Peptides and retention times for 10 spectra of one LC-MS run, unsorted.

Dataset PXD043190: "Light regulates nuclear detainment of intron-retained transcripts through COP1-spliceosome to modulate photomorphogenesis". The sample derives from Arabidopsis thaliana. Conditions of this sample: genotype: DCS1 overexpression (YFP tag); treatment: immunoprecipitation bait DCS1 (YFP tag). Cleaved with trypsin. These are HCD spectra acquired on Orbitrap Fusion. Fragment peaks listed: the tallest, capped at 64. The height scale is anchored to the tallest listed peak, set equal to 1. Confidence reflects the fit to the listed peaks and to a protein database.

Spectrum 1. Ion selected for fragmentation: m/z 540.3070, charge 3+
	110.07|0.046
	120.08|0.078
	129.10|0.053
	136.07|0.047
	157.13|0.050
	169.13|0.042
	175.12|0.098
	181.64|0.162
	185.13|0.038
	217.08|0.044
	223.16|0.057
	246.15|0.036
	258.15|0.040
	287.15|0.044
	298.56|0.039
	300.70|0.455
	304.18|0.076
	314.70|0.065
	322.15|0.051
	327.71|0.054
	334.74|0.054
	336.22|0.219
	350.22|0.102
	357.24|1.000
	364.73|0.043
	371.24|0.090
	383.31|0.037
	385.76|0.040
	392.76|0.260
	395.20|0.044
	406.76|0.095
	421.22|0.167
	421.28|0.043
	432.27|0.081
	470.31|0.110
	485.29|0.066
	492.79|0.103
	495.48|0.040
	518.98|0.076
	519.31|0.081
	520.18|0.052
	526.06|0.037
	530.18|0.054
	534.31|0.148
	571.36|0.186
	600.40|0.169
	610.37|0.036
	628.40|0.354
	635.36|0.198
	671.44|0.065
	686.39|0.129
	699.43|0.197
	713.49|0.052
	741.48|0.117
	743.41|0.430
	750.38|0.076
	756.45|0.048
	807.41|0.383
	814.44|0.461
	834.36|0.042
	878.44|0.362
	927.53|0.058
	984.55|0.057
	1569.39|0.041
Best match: FRKPVIAGDTLVM[Oxidation]R 99%
Interpreted peaks: 814.44: y8-CH4SO, 743.41: y7-CH4SO, 807.41: y7, 878.44: y8, 628.40: b5, 635.36: y5, 571.36: y5-CH4SO, 600.40: a5, 421.22: y3, 534.31: y4, 686.39: y6-CH4SO, 741.48: b6, 470.31: y4-CH4SO, 492.79: b9 2+, 175.12: y1, 406.76: b7 2+, 371.24: b6 2+, 519.31: parent-CH4SO 3+ 13C, 432.27: b3, 120.08: imm(F), 750.38: y6, 304.18: b2, 518.98: parent-CH4SO 3+, 314.70: b5 2+, 927.53: y9-CH4SO, 984.55: b9, 713.49: a6, 322.15: y2, 287.15: b2-NH3, 395.20: y7-H2O 2+, 258.15: y2-CH4SO, 610.37: b5-H2O
Eluted at 49.7 min

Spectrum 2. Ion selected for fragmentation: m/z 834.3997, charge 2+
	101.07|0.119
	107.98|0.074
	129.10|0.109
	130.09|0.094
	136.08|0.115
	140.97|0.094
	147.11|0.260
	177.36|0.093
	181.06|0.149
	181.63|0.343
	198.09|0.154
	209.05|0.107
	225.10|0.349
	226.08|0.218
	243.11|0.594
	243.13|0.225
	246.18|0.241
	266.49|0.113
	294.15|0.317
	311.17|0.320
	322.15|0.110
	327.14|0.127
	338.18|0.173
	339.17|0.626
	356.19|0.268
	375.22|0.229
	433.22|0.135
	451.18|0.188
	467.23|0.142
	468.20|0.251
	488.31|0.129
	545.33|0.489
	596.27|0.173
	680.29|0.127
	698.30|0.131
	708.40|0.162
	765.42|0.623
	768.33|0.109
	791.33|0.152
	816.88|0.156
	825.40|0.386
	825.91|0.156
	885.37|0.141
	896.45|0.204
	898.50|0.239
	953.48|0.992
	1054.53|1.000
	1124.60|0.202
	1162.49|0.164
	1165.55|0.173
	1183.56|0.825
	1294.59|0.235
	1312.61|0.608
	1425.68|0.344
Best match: QNLEETGMGYGLEVK 99%
Interpreted peaks: 1054.53: y10, 953.48: y9, 1183.56: y11, 339.17: b3-NH3, 765.42: y7, 1312.61: y12, 243.11: b2, 545.33: y5, 825.40: parent-H2O 2+, 225.10: b2-H2O, 1425.68: y13, 356.19: b3, 147.11: y1, 468.20: b4-NH3, 246.18: y2, 1294.59: y12-H2O, 375.22: y3, 243.13: int LE, 226.08: b2-NH3, 896.45: y8, 338.18: b3-H2O, 596.27: b5-H2O, 1165.55: y11-H2O, 1162.49: b11-H2O, 708.40: y6, 467.23: b4-H2O, 885.37: b8-H2O, 698.30: b6-NH3, 488.31: y4, 101.07: a1, 136.08: imm(Y), 129.10: y1-H2O, 130.09: y1-NH3
Eluted at 74.6 min

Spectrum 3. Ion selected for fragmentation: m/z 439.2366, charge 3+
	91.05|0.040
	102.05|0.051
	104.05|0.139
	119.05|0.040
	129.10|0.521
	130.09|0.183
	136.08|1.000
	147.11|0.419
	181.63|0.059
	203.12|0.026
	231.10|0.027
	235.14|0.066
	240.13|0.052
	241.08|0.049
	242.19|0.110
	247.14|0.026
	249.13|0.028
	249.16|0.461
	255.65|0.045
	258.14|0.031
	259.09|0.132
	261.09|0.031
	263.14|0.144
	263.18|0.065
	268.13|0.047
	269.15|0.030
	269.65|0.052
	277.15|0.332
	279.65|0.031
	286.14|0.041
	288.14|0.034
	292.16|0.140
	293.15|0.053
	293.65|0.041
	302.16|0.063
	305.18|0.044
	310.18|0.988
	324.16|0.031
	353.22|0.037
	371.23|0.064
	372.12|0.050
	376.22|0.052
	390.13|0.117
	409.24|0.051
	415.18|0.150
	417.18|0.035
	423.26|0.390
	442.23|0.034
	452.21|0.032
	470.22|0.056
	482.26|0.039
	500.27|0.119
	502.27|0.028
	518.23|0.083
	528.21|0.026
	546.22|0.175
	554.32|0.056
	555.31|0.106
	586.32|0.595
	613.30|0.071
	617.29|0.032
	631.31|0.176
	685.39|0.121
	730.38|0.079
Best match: LKEEMVYLYK 99%
Interpreted peaks: 136.08: imm(Y), 310.18: y2, 586.32: y4, 129.10: y1-H2O, 249.16: int YL-CO, 147.11: y1, 423.26: y3, 277.15: int YL, 130.09: y1-NH3, 631.31: b5, 263.14: int VY, 292.16: y2-H2O, 104.05: imm(M), 259.09: int EE, 685.39: y5, 500.27: b4, 390.13: int EEM, 242.19: b2, 518.23: int KEEM, 730.38: b6, 613.30: b5-H2O, 235.14: int VY-CO, 371.23: b3, 293.15: y2-NH3, 240.13: int KE-H2O, 376.22: int VYL, 102.05: imm(E), 372.12: int EEM-H2O, 241.08: int EE-H2O, 482.26: b4-H2O, 353.22: b3-H2O, 261.09: int EM, 258.14: int KE, 231.10: int EE-CO
Eluted at 58.9 min

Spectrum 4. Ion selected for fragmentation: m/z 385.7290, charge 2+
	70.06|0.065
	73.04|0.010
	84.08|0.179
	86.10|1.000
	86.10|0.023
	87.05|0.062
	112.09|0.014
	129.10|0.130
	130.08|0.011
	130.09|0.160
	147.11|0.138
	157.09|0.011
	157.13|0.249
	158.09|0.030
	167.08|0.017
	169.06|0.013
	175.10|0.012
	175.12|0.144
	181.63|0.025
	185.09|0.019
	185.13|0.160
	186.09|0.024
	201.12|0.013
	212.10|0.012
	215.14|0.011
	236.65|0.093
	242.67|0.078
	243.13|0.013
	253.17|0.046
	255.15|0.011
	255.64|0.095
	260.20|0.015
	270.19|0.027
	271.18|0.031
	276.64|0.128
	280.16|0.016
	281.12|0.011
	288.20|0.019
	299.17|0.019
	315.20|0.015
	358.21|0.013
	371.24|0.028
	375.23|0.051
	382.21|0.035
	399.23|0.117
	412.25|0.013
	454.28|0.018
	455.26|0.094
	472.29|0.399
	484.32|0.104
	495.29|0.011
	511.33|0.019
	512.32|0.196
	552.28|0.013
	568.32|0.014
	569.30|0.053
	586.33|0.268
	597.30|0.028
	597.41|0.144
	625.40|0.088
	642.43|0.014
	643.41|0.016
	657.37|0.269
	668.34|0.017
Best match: IANPSLR 99%
Interpreted peaks: 86.10: imm(L/I), 472.29: y4, 657.37: y6, 586.33: y5, 157.13: a2, 185.13: b2, 175.12: y1, 455.26: y4-NH3, 236.65: y4 2+, 70.06: imm(P), 87.05: imm(N), 569.30: y5-NH3, 375.23: y3, 271.18: a3, 158.09: y1-NH3, 270.19: y2-H2O, 186.09: int AN, 299.17: b3, 288.20: y2, 185.09: int PS, 454.28: y4-H2O, 167.08: int PS-H2O, 112.09: imm(R-NH3), 568.32: y5-H2O, 201.12: int SL, 358.21: y3-NH3, 212.10: int NP, 157.09: int PS-CO
Eluted at 24.0 min

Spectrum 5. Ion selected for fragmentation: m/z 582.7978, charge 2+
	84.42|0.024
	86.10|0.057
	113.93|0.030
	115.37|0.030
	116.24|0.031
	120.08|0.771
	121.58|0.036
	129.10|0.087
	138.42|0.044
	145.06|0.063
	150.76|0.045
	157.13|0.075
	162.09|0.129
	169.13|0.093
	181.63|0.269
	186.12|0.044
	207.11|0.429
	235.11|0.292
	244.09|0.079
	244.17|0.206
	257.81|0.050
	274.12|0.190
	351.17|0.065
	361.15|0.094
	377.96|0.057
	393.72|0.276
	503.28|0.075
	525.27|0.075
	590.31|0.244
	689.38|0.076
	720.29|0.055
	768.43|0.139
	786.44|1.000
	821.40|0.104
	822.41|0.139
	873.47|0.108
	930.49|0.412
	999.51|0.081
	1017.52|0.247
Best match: FSGSPVSTGTPK 99%
Interpreted peaks: 786.44: y8, 120.08: imm(F), 207.11: a2, 930.49: y10, 235.11: b2, 393.72: y8 2+, 1017.52: y11, 590.31: y6, 244.17: y2, 274.12: b3-H2O, 768.43: y8-H2O, 873.47: y9, 361.15: b4-H2O, 129.10: y1-H2O, 999.51: y11-H2O, 689.38: y7, 503.28: y5, 145.06: int SG
Eluted at 33.5 min

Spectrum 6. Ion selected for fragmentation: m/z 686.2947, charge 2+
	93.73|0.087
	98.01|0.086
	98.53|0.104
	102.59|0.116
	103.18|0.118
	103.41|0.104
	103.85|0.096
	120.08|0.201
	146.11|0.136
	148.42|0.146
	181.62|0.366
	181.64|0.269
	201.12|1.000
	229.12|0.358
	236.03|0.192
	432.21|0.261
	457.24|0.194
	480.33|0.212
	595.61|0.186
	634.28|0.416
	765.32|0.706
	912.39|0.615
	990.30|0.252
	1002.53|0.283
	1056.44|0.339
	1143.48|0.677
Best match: DLSGSFMSDEQR 99%
Interpreted peaks: 201.12: a2, 765.32: y6, 1143.48: y10, 912.39: y7, 634.28: y5, 229.12: b2, 1056.44: y9, 120.08: imm(F)
Eluted at 59.9 min

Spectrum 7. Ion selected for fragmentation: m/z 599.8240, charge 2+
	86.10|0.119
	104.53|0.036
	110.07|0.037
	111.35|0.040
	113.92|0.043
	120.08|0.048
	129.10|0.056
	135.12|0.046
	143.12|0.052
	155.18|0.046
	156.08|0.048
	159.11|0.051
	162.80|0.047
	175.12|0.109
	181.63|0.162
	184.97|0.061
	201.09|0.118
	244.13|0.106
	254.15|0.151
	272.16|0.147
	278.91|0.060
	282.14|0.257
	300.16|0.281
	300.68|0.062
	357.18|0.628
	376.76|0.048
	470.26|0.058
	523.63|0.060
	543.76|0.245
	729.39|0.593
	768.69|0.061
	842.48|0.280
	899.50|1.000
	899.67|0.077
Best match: [Acetyl]-ASVGIEPSAAVR 99%
Interpreted peaks: 899.50: y9, 357.18: b4, 729.39: y7, 300.16: b3, 842.48: y8, 282.14: b3-H2O, 272.16: a3, 86.10: imm(L/I), 201.09: b2, 175.12: y1, 244.13: int SVG, 300.68: y6 2+, 470.26: b5
Eluted at 67.7 min

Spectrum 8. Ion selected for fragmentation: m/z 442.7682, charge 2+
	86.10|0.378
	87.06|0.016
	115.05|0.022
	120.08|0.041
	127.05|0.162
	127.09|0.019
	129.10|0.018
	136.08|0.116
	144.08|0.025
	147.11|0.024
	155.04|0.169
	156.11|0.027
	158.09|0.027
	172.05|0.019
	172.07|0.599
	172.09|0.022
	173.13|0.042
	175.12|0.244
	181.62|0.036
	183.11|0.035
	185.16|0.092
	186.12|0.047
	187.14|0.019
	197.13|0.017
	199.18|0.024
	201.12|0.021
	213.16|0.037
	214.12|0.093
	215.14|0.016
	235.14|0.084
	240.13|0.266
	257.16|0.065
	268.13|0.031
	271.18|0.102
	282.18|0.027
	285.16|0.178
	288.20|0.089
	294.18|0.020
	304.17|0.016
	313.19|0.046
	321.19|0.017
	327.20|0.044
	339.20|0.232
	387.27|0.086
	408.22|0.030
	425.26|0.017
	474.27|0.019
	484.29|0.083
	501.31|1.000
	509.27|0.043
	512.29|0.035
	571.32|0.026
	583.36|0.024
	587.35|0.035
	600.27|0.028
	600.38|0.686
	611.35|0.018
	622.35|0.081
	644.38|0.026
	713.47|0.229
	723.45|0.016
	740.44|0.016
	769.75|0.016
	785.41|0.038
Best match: GNLVNVIR 99%
Interpreted peaks: 501.31: y4, 600.38: y5, 172.07: b2, 86.10: imm(L/I), 175.12: y1, 713.47: y6, 285.16: b3, 155.04: b2-NH3, 271.18: y2-NH3, 214.12: int VN, 185.16: int LV-CO, 288.20: y2, 387.27: y3, 484.29: y4-NH3, 257.16: a3, 186.12: int VN-CO, 313.19: int VNV, 327.20: int NLV, 213.16: int LV, 268.13: b3-NH3, 158.09: y1-NH3, 144.08: a2, 583.36: y5-NH3, 87.06: imm(N)
Eluted at 49.1 min

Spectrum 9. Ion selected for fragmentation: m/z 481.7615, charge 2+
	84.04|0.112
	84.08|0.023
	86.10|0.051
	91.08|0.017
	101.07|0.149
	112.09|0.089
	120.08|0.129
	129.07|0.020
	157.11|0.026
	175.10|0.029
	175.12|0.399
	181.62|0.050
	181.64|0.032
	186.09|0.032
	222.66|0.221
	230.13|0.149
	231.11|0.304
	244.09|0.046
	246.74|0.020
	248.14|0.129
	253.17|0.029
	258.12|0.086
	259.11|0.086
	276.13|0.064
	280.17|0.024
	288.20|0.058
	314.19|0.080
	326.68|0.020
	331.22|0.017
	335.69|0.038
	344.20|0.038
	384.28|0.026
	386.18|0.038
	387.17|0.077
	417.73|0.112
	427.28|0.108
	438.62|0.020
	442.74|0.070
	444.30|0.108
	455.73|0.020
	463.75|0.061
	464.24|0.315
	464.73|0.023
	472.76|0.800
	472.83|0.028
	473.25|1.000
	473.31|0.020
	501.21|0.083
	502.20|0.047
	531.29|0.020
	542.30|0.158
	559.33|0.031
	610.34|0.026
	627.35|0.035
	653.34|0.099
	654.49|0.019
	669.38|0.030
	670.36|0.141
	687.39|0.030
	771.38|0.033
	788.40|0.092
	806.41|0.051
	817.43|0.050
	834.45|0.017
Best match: QFQDLRR 99%
Interpreted peaks: 473.25: parent-NH3 2+, 472.76: parent-H2O 2+, 175.12: y1, 542.30: y4-NH3, 101.07: a1, 670.36: y5-NH3, 248.14: a2, 120.08: imm(F), 417.73: y6 2+, 84.04: imm(Q-NH3), 427.28: y3-NH3, 444.30: y3, 788.40: b6, 112.09: imm(R-NH3), 258.12: b2-H2O, 259.11: b2-NH3, 501.21: b4-H2O, 314.19: y2-NH3, 387.17: b3-NH3, 276.13: b2, 86.10: imm(L/I), 817.43: y6-NH3, 502.20: b4-NH3, 244.09: int QD, 344.20: y5 2+, 335.69: y5-NH3 2+, 386.18: b3-H2O, 771.38: b6-NH3, 559.33: y4, 669.38: y5-H2O, 687.39: y5, 157.11: y1-H2O, 280.17: y4 2+, 834.45: y6, 331.22: y2
Eluted at 21.4 min

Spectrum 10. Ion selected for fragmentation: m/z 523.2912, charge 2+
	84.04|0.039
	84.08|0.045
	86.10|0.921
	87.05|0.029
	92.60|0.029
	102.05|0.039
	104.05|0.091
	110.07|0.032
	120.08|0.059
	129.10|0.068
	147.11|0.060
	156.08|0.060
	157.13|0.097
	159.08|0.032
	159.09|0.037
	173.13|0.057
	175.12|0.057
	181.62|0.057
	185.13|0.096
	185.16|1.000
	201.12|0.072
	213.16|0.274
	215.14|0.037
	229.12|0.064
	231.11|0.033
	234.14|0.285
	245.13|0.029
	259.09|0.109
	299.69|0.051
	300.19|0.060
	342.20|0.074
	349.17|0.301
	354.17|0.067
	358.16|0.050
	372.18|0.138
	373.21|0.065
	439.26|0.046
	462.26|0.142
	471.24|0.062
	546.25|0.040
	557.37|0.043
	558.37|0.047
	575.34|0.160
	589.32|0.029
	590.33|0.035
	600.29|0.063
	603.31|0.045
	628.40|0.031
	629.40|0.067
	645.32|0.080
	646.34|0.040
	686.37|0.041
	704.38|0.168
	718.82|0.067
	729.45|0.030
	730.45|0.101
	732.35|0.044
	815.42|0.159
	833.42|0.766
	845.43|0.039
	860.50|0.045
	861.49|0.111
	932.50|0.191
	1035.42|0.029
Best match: LVEELIDSK 99%
Interpreted peaks: 185.16: a2, 86.10: imm(L/I), 833.42: y7, 349.17: y3, 234.14: y2, 213.16: b2, 704.38: y6, 575.34: y5, 815.42: y7-H2O, 462.26: y4, 372.18: int EEL, 259.09: int EE, 342.20: b3, 201.12: int VE-CO, 129.10: y1-H2O, 354.17: int EEL-H2O, 229.12: int VE, 471.24: b4, 147.11: y1, 358.16: int VEE, 84.08: imm(K-NH3), 686.37: y6-H2O, 102.05: imm(E), 84.04: imm(E-H2O)
Eluted at 59.4 min